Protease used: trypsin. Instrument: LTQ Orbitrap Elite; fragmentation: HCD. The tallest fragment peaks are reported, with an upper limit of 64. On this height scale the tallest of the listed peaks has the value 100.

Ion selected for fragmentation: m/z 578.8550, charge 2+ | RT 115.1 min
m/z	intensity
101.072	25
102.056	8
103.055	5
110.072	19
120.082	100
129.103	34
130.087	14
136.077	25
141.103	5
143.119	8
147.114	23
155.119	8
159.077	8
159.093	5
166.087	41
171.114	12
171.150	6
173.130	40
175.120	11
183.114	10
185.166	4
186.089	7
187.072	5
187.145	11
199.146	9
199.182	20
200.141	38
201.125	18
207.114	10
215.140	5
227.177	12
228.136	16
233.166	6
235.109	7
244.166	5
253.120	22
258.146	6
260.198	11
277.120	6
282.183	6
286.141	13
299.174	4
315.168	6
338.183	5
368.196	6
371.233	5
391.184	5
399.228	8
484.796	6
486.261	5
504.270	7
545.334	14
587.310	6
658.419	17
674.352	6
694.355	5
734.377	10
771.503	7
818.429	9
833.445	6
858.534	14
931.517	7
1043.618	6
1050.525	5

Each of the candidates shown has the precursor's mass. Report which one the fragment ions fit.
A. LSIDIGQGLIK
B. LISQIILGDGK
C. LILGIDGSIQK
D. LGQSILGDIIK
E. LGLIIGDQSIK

LGQSILGDIIK, labeled D. b and y ions matched: 4 for A, 3 for B, 3 for C, 9 for D and 4 for E.

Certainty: 0.99
Fragment ions: y1 at 147.114 | y2 at 260.198 | y5 at 545.334 | y6 at 658.419 | y7 at 771.503 | y8 at 858.534 | y10 at 1043.618 | b2 at 171.114 | b3 at 299.174 | y1-H2O at 129.103 | y1-NH3 at 130.087 | y9-H2O++ at 484.796 | b4-H2O at 368.196 | a2 at 143.119 | Q immonium at 101.072